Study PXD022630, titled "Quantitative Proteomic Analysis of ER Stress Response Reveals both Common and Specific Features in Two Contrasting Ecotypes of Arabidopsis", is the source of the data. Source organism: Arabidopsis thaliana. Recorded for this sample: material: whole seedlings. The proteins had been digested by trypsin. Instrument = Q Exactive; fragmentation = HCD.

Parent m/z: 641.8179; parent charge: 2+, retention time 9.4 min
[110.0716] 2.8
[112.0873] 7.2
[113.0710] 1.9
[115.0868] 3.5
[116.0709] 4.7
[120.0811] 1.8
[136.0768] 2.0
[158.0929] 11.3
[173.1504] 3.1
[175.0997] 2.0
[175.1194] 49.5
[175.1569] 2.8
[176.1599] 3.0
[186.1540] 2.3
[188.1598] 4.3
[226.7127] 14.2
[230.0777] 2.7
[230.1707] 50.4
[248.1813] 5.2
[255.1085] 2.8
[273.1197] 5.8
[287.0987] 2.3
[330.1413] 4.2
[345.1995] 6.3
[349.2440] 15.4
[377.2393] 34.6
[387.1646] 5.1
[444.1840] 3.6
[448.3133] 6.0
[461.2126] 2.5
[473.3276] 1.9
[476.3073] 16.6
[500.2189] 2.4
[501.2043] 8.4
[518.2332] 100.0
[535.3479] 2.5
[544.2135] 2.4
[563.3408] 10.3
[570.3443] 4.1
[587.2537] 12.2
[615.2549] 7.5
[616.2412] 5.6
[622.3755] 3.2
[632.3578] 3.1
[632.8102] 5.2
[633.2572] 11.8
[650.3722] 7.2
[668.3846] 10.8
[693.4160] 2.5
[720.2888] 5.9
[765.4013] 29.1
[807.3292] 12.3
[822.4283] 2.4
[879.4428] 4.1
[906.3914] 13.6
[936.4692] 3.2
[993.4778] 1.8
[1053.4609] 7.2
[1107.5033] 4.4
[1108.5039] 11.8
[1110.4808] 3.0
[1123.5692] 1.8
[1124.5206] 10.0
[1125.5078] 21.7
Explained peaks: {"y1+ +R": 175.1194, "y5+": 461.2126, "y6+ +G": 518.2332, "y7+ +N(deam)": 633.2572, "y8+ +S": 720.2888, "y9+ +S": 807.3292, "y10+ +V": 906.3914, "b1+ +(tmt)-F": 377.2393, "b2+ +V": 476.3073, "b3+ +S": 563.3408, "b4+ +S": 650.3722, "b5+ +N(deam)": 765.4013, "b6+ +G": 822.4283, "b7+ +G": 879.4428, "b8+ +G": 936.4692, "b9+ +G": 993.4778, "b10+ +D": 1108.5039, "y1-NH3+": 158.0929, "y2-NH3+": 273.1197, "y3-NH3+": 330.1413, "y4-NH3+": 387.1646, "y5-NH3+": 444.1840, "y6-H2O+": 500.2189, "y6-NH3+": 501.2043, "y7-H2O+": 615.2549, "y7-NH3+": 616.2412, "b4-H2O+": 632.3578, "a1+": 349.2440, "a2+": 448.3133, "a3+": 535.3479, "a4+": 622.3755, "precursor-H2O++": 632.8102, "int(N(deam)GG)": 230.0777, "int(N(deam)GGG)": 287.0987, "imm. R-NH3": 112.0873, "imm. F": 120.0811, "cleaved tag": 230.1707}
Top hit: (tmt)-FVSSN(deam)GGGGDR - strong
Modifications: a TMT 6/10/11-plex tag on the N-terminus and deamidation on N5
Molecular formula: C50[13C]4H84N15[15N]O20
Matched intensity: 77%